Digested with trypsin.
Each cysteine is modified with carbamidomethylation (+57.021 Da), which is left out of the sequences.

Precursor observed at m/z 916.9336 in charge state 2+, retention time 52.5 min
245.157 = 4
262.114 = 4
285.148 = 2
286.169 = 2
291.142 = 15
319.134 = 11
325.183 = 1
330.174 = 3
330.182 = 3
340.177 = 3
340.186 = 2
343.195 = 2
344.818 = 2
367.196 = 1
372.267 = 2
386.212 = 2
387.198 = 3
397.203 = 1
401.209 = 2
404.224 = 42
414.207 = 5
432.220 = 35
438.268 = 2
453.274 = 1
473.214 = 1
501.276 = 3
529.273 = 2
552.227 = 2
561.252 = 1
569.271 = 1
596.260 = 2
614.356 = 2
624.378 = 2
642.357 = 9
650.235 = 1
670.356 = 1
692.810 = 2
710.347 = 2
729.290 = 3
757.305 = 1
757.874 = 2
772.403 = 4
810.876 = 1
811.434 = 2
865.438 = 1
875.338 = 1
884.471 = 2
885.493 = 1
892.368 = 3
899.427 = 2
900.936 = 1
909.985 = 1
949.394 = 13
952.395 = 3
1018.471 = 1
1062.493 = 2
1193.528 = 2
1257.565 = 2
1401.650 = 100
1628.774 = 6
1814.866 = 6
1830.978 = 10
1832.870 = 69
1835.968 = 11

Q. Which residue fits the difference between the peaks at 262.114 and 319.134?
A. Observed 57.020, residue mass 57.021, matched to glycine (G).

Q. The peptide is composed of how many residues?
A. Its length is 17 residues.

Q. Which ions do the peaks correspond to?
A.
mz,ion
569.271,y5
892.368,y7 +YC
949.394,y8 +G
1062.493,y9 +I
596.260,y10++ +E
1401.650,y12 +PI
757.874,y13++ +I
1628.774,y15 +GG
262.114,b3 +GFG
319.134,b4 +G
432.220,b5 +I
529.273,b6 +P
642.357,b7 +I
884.471,b9 +EI
875.338,y7-NH3
692.810,y12-NH3++
414.207,b5-H2O
291.142,a4
404.224,a5
501.276,a6
1832.870,precursor
325.183,int GGIP
340.186,int PIE

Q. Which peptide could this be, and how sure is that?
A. GFGGIPIEIGYCNGHNK, very high